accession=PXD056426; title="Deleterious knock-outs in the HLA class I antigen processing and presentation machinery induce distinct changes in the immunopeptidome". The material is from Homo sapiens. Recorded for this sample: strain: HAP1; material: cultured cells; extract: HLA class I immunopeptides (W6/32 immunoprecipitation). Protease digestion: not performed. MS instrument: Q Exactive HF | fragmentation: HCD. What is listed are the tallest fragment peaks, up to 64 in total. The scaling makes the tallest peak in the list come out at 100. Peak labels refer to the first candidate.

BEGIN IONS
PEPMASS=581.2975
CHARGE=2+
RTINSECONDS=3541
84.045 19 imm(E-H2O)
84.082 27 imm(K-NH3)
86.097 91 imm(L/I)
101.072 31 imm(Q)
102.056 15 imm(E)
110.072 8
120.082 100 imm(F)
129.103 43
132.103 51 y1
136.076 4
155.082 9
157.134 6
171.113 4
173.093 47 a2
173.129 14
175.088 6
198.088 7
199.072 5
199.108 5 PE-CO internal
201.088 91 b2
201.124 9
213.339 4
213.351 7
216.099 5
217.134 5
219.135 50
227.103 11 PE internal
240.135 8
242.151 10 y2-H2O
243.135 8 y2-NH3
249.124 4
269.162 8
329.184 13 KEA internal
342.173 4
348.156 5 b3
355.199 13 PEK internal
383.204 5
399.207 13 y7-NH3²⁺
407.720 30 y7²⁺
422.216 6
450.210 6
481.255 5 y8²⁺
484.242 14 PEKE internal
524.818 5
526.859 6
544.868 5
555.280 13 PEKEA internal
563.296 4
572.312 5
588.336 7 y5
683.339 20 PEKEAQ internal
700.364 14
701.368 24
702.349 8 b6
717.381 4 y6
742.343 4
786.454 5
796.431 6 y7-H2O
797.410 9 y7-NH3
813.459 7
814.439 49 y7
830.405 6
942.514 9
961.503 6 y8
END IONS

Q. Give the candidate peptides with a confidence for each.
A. AEFPEKEAQL - secure, 99%

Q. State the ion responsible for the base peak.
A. It is imm(F) at m/z 120.082: the immonium ion of phenylalanine.

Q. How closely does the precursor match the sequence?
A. Taking 581.2930 as the calculated m/z, the error equals +7.8 ppm.

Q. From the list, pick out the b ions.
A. b2, b3 and b6.